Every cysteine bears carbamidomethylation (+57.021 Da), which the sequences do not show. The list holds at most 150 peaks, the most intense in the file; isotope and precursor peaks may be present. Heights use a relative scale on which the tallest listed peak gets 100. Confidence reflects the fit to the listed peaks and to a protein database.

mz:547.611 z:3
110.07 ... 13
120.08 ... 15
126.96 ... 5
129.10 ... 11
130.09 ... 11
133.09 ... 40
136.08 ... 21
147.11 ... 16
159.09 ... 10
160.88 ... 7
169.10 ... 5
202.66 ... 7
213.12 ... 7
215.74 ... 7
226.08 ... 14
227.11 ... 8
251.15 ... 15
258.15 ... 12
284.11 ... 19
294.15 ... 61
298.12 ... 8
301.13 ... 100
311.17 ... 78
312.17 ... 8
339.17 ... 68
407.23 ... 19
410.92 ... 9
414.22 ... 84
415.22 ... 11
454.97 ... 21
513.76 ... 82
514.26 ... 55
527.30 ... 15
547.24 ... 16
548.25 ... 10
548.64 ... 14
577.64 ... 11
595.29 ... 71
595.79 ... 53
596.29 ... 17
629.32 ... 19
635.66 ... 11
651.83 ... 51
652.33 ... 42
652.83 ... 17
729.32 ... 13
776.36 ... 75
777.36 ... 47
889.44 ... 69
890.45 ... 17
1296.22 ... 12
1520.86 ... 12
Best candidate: (-17.03)-QNILYHLGEEWQK
Conf.: 99%
Cleavages seen: 7 of 12 | Protein match: Centromere/kinetochore protein zw10 homolog (ZW10, O43264) | Location: 171-183
Identified fragments: 301.13 int YH, 414.22 int LYH, 513.76 y8++, 311.17 a3, 776.36 y6, 595.29 y9++, 889.44 y7, 339.17 b3, 514.26 y8++ iso1, 595.79 y9++ iso1, 651.83 y10++, 777.36 y6 iso1, 652.33 y10++ iso1, 136.08 immonium Y, 596.29 y9++ iso2, 890.45 y7 iso1, 652.83 y10++ iso2, 147.11 y1, 527.30 int ILYH, 251.15 int HL, 226.08 b2, 110.07 immonium H, 258.15 y2-NH3, 415.22 int LYH iso1, 129.10 y1-H2O, 130.09 y1-NH3, 159.09 immonium W, 312.17 a3 iso1

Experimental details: The sample originates from Homo sapiens. The protease here was trypsin. Fragmentation | HCD.